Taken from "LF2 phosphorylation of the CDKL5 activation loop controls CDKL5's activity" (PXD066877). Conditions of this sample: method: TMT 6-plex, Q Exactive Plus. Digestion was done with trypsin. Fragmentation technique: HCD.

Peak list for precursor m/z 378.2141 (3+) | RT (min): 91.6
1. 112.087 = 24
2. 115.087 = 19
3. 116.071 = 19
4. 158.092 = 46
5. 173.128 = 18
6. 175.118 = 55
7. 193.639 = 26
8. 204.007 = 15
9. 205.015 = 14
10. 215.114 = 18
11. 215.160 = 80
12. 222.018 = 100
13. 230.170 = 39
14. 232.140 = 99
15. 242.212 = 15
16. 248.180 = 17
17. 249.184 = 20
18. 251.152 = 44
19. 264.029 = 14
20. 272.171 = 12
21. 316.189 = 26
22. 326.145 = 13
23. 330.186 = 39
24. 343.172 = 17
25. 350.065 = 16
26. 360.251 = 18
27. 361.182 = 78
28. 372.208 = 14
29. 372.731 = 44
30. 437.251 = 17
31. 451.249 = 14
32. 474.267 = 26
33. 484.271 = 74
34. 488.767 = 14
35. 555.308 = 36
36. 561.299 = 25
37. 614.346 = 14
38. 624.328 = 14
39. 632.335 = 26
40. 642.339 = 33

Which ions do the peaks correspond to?
112.087,immonium R-NH3
158.092,y1-NH3
175.118,y1
193.639,b1 2+
215.114,y2-NH3
230.170,tag ion
232.140,y2
251.152,b2 2+
330.186,b4 2+
343.172,y3-H2O
361.182,y3
372.208,p-H2O 3+
451.249,b6 2+
474.267,y4
484.271,b2-NH3
555.308,b3-NH3
561.299,y5
632.335,y6
642.339,b4-NH3

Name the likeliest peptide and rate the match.
- [+229.1629]-RDASIEGR	confident, 99%